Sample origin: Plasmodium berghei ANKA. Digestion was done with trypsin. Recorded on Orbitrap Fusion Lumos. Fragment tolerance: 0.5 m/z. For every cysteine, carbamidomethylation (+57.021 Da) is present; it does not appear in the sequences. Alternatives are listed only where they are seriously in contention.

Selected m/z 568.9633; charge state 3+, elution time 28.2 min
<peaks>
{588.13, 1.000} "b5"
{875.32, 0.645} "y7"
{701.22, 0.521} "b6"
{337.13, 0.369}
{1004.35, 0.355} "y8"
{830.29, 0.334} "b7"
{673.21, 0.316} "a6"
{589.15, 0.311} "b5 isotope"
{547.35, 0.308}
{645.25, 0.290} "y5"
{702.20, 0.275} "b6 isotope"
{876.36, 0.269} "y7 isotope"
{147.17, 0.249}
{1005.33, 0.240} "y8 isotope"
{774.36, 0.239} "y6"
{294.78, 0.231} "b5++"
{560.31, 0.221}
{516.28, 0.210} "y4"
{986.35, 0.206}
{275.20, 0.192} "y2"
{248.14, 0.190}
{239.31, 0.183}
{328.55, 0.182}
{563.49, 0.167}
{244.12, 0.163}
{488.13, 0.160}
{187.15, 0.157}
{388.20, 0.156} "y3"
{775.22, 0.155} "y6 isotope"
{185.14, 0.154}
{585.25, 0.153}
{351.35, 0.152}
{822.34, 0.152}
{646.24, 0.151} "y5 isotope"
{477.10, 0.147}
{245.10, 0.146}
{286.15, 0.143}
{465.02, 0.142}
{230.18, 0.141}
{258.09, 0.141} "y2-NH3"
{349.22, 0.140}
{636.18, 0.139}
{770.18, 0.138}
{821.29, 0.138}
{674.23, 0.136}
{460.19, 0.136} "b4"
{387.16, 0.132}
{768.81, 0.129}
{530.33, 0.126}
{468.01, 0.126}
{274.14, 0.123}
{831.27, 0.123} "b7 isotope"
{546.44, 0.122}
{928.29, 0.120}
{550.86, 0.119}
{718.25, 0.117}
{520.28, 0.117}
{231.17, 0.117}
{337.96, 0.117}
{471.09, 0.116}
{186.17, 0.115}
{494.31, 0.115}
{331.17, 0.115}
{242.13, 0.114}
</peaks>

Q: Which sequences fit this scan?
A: SSREQIETEEQIKK
Assignment confidence: near certain, 99%

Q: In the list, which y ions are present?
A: y2, y3, y4, y5, y6, y7 and y8.